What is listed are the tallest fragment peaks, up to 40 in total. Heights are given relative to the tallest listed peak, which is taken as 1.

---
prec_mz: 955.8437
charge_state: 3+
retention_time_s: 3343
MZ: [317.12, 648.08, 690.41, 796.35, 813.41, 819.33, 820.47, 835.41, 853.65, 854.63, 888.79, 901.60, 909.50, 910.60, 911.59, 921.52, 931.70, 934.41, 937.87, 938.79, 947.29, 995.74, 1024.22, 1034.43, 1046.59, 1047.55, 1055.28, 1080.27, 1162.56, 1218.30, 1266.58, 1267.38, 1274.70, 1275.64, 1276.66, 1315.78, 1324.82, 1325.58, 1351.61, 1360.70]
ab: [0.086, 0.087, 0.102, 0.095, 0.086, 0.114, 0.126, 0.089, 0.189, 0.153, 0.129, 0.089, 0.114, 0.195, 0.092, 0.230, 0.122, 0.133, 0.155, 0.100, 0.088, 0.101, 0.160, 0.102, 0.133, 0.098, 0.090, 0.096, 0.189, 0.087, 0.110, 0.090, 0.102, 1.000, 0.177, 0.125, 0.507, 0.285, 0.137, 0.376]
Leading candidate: LQVEHPVTEC[Propionamide]ITGLDLVQEM[Oxidation]ILVAK [high]
Mods: propionamide on C10 and oxidation on M20; Error: +2.3 ppm; Intensity explained: 53%; Bond coverage: 9 of 24; From protein: Propionyl-CoA carboxylase alpha chain, mitochondrial (Pcca, Q91ZA3); Location: 350-374; Taxon: Mus musculus
Marked peaks: 317.12 [y3+]; 690.41 [y6+]; 796.35 [b14++]; 819.33 [y7+]; 901.60 [b16-H2O++]; 910.60 [b16++]; 947.29 [y8+]; 1024.22 [b18++]; 1046.59 [y9+]; 1047.55 [y9+ iso1]; 1162.56 [b20++]; 1274.70 [y11+]; 1275.64 [b22++]; 1315.78 [b23-H2O++]; 1324.82 [b23++]; 1360.70 [b24++]

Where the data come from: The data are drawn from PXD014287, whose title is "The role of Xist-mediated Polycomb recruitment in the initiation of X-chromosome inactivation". Species: Mus musculus. The study asks how Xist RNA repeat regions recruit Polycomb complexes during the start of X-chromosome loss of activity, using Xist-inducible mutants in male mouse embryonic stem cells. ChIRP-MS captured the proteins bound to full-length Xist and to Xist lacking the B and C repeats after doxycycline induction at day 3 of differentiation, with uninduced full-length cells as the negative control. Only one run, the ΔB+C induced sample, is deposited here. Sample details: strain: male embryonic stem cells, Xist-TetOP; material: differentiating embryonic stem cells; treatment: doxycycline (Xist induction); dose: 1.5 µg/ml; time: day 3 of differentiation; medium: LIF withdrawal differentiation medium (DMEM, 10% FBS); extract: Xist ChIRP pull-down, SDS-PAGE separated. The protease here was trypsin. Spectra were acquired on LTQ Orbitrap Velos. Fragment m/z values are accurate only to about 0.5.